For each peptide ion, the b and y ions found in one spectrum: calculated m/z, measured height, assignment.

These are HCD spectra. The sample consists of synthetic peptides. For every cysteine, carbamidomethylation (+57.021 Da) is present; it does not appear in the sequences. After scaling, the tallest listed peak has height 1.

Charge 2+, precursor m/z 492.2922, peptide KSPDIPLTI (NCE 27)
picco 855.4822 int. 0.035 y8;
picco 852.4825 int. 0.107 b8;
picco 751.4349 int. 0.378 b7;
picco 638.3508 int. 0.099 b6;
picco 541.2980 int. 0.507 b5;
picco 443.2864 int. 0.249 y4;
picco 428.2140 int. 0.046 b4;
picco 426.7449 int. 0.017 b8++;
picco 376.2211 int. 0.052 b7++;
picco 346.2336 int. 0.016 y3;
picco 319.6790 int. 0.179 b6++;
picco 233.1496 int. 1.000 y2;
picco 216.1343 int. 0.087 b2;
picco 132.1019 int. 0.572 y1

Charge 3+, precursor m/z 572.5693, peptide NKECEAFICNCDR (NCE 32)
picco 1055.4397 int. 0.010 y8;
picco 992.4506 int. 0.040 b8;
picco 984.4026 int. 0.101 y7;
picco 879.3665 int. 0.253 b7;
picco 837.3342 int. 0.323 y6;
picco 732.2981 int. 0.277 b6;
picco 724.2501 int. 1.000 y5;
picco 661.2610 int. 0.101 b5;
picco 564.2195 int. 0.349 y4;
picco 532.2184 int. 0.036 b4;
picco 450.1765 int. 0.105 y3;
picco 440.1869 int. 0.017 b7++;
picco 419.1707 int. 0.044 y6++;
picco 372.1878 int. 0.036 b3;
picco 366.6527 int. 0.047 b6++;
picco 362.6287 int. 0.083 y5++;
picco 290.1459 int. 0.051 y2;
picco 243.1452 int. 0.040 b2;
picco 175.1190 int. 0.219 y1

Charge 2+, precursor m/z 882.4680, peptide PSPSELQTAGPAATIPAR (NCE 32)
picco 1579.8439 int. 0.188 y16;
picco 1482.7911 int. 0.140 y15;
picco 1395.7590 int. 0.136 y14;
picco 1266.7164 int. 0.372 y13;
picco 1153.6324 int. 0.748 y12;
picco 1025.5739 int. 0.946 y11;
picco 924.5261 int. 0.712 y10;
picco 853.4890 int. 1.000 y9;
picco 796.4676 int. 0.385 y8;
picco 790.4255 int. 0.377 y16++;
picco 611.3035 int. 0.181 b6;
picco 498.2195 int. 0.235 b5;
picco 369.1768 int. 0.107 b4;
picco 343.2088 int. 0.655 y3;
picco 185.0921 int. 0.303 b2;
picco 175.1190 int. 0.148 y1

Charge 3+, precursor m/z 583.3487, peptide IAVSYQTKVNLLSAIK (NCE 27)
picco 1417.8049 int. 0.005 b13;
picco 1377.8101 int. 0.003 y12;
picco 1217.6888 int. 0.003 b11;
picco 1214.7467 int. 0.007 y11;
picco 1104.6047 int. 0.004 b10;
picco 1086.6881 int. 0.035 y10;
picco 985.6404 int. 0.019 y9;
picco 891.4935 int. 0.005 b8;
picco 857.5455 int. 0.056 y8;
picco 817.9774 int. 0.596 y15++;
picco 782.4589 int. 1.000 y14++;
picco 758.4771 int. 0.039 y7;
picco 744.9247 int. 0.003 b14++;
picco 732.9247 int. 0.605 y13++;
picco 689.4086 int. 0.173 y12++;
picco 662.3508 int. 0.003 b6;
picco 644.4341 int. 0.012 y6;
picco 609.3481 int. 0.004 b11++;
picco 607.8770 int. 0.051 y11++;
picco 552.8060 int. 0.007 b10++;
picco 543.8477 int. 0.027 y10++;
picco 531.3501 int. 0.023 y5;
picco 493.3239 int. 0.011 y9++;
picco 418.2660 int. 0.031 y4;
picco 371.2289 int. 0.011 b4;
picco 331.2340 int. 0.011 y3;
picco 284.1969 int. 0.037 b3;
picco 260.1969 int. 0.023 y2;
picco 185.1284 int. 0.336 b2;
picco 147.1128 int. 0.032 y1

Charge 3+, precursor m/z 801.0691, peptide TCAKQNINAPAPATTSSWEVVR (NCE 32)
picco 1400.7168 int. 0.393 y13;
picco 1303.6641 int. 0.104 y12;
picco 1232.6270 int. 1.000 y11;
picco 1169.5731 int. 0.144 b11;
picco 1135.5742 int. 0.259 y10;
picco 1064.5371 int. 0.536 y9;
picco 1001.4833 int. 0.211 b9;
picco 963.4894 int. 0.342 y8;
picco 930.4462 int. 0.075 b8;
picco 862.4418 int. 0.303 y7;
picco 816.4033 int. 0.127 b7;
picco 775.4097 int. 0.201 y6;
picco 703.3192 int. 0.130 b6;
picco 688.3777 int. 0.103 y5;
picco 652.3357 int. 0.075 y12++;
picco 616.8171 int. 0.393 y11++;
picco 589.2762 int. 0.055 b5;
picco 502.2984 int. 0.050 y4;
picco 501.2453 int. 0.118 b9++;
picco 465.7267 int. 0.064 b8++;
picco 373.2558 int. 0.062 y3;
picco 333.1227 int. 0.063 b3;
picco 262.0856 int. 0.113 b2;
picco 175.1190 int. 0.132 y1

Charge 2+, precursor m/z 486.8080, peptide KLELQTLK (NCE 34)
picco 844.5139 int. 0.778 y7;
picco 826.5033 int. 0.129 b7;
picco 731.4298 int. 0.892 y6;
picco 713.4192 int. 0.229 b6;
picco 602.3872 int. 0.266 y5;
picco 489.3031 int. 0.148 y4;
picco 361.2445 int. 0.187 y3;
picco 260.1969 int. 0.201 y2;
picco 242.1863 int. 0.145 b2;
picco 147.1128 int. 1.000 y1

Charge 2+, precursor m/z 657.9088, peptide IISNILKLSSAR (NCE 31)
picco 1201.7263 int. 0.040 y11;
picco 1088.6422 int. 0.867 y10;
picco 1001.6102 int. 0.148 y9;
picco 982.6295 int. 0.014 b9;
picco 895.5975 int. 0.045 b8;
picco 887.5673 int. 0.170 y8;
picco 782.5134 int. 0.023 b7;
picco 774.4832 int. 0.862 y7;
picco 661.3992 int. 0.542 y6;
picco 654.4185 int. 0.042 b6;
picco 601.3668 int. 0.393 y11++;
picco 544.8248 int. 1.000 y10++;
picco 541.3344 int. 0.236 b5;
picco 533.3042 int. 0.442 y5;
picco 501.3087 int. 0.145 y9++;
picco 444.2873 int. 0.040 y8++;
picco 428.2504 int. 0.350 b4;
picco 420.2201 int. 0.278 y4;
picco 387.7452 int. 0.020 y7++;
picco 333.1881 int. 0.065 y3;
picco 331.2032 int. 0.019 y6++;
picco 314.2074 int. 0.074 b3;
picco 246.1561 int. 0.018 y2;
picco 227.1754 int. 0.369 b2;
picco 175.1190 int. 0.113 y1

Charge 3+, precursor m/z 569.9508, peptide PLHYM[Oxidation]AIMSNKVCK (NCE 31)
picco 1050.5435 int. 0.046 y9;
picco 979.5063 int. 0.062 y8;
picco 866.4222 int. 0.485 y7;
picco 842.4229 int. 0.190 b7;
picco 805.8962 int. 0.090 y13++;
picco 781.3698 int. 0.179 b13++;
picco 749.3542 int. 0.254 y12++;
picco 735.3818 int. 0.438 y6;
picco 729.3389 int. 0.456 b6;
picco 701.3545 int. 0.083 b12++;
picco 680.8247 int. 1.000 y11++;
picco 658.3018 int. 0.097 b5;
picco 648.3497 int. 0.086 y5;
picco 534.3068 int. 0.079 y4;
picco 511.2664 int. 0.065 b4;
picco 490.2568 int. 0.035 y8++;
picco 433.7148 int. 0.152 y7++;
picco 421.7151 int. 0.049 b7++;
picco 406.2119 int. 0.122 y3;
picco 368.1945 int. 0.069 y6++;
picco 365.1731 int. 0.293 b6++;
picco 348.2030 int. 0.090 b3;
picco 329.6545 int. 0.178 b5++;
picco 307.1435 int. 0.201 y2;
picco 256.1368 int. 0.022 b4++;
picco 211.1441 int. 0.059 b2;
picco 147.1128 int. 0.332 y1;
picco 136.0755 int. 0.278 imm(Y)

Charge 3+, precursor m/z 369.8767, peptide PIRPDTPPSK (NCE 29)
picco 777.4254 int. 0.015 b7;
picco 741.3777 int. 0.099 y7;
picco 680.3726 int. 0.956 b6;
picco 579.3250 int. 0.471 b5;
picco 529.2980 int. 0.224 y5;
picco 505.7851 int. 1.000 y9++;
picco 464.2980 int. 0.020 b4;
picco 449.2431 int. 0.260 y8++;
picco 437.7427 int. 0.019 b8++;
picco 428.2504 int. 0.602 y4;
picco 389.2163 int. 0.331 b7++;
picco 371.1925 int. 0.016 y7++;
picco 367.2452 int. 0.090 b3;
picco 340.6899 int. 0.673 b6++;
picco 331.1976 int. 0.509 y3;
picco 290.1661 int. 0.667 b5++;
picco 234.1448 int. 0.274 y2;
picco 214.6288 int. 0.182 y4++;
picco 211.1441 int. 0.066 b2;
picco 184.1263 int. 0.035 b3++;
picco 147.1128 int. 0.411 y1